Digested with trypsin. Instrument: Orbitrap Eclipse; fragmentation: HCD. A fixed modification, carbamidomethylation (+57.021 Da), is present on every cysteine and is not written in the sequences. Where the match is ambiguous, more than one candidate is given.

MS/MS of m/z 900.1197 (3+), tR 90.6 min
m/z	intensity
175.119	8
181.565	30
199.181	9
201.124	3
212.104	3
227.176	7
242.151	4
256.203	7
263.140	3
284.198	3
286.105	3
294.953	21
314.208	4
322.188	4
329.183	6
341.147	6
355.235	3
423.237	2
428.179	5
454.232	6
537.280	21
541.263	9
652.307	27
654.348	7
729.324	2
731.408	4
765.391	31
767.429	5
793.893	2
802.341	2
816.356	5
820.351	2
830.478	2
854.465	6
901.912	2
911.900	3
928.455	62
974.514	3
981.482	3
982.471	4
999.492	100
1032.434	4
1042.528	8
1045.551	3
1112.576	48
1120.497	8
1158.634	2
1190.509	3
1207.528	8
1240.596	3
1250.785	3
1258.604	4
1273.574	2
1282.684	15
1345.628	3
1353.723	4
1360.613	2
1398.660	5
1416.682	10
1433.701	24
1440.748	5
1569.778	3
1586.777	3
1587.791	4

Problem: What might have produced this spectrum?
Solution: LISPNELSGMSESAK(+42.01)IAYIDNTFR (99%)

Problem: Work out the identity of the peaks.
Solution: y1 (175.12), a2 (199.18), int. IS (201.12), int. PN (212.10), b2 (227.18), int. AK(+42.01) (242.15), int. K(+42.01)I-28 (256.20), int. K(+42.01)I (284.20), b3 (314.21), y2 (322.19), int. SAK(+42.01) (329.18), int. PNE (341.15), int. AK(+42.01)I (355.24), y3 (423.24), int. SPNE (428.18), int. PNEL (454.23), y4 (537.28), int. PNELS (541.26), y5 (652.31), b6 (654.35), y6 (765.39), b7 (767.43), b15^2 (793.89), b8 (854.47), y7 (928.46), y8-18 (981.48), y8-17 (982.47), y8 (999.49), b10 (1042.53), y9 (1112.58), b12-18 (1240.60), b12 (1258.60), y10 (1282.68), b13 (1345.63), y11 (1353.72), b14-18 (1398.66), b14 (1416.68), y12 (1440.75), b15 (1586.78), b15+i (1587.79)